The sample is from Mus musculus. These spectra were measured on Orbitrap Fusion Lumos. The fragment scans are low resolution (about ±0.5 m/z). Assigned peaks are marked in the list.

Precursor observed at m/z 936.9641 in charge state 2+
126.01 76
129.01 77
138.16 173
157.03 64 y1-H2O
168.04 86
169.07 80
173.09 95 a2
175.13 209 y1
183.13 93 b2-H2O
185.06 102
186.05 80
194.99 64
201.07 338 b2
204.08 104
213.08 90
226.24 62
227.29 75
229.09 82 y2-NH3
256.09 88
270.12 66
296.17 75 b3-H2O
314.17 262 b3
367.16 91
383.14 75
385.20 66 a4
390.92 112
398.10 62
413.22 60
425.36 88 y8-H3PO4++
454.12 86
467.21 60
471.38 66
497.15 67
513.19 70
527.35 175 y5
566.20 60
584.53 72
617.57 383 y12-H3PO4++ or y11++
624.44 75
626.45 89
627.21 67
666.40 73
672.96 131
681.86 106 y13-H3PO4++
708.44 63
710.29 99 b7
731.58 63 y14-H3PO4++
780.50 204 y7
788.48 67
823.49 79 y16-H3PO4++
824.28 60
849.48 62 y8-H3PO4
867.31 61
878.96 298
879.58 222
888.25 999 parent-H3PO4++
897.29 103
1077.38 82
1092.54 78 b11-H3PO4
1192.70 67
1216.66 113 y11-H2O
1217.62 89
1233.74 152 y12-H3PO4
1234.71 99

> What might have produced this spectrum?
EALVEPASES[+79.9663]PRPALAR (prob. 0.95) / EALVEPAS[+79.9663]ESPRPALAR (prob. 0.05)
Same sequence; the site is what is uncertain.

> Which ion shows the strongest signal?
The peak at m/z 888.25 is assigned to parent-H3PO4++, which represents the whole peptide after loss of phosphoric acid.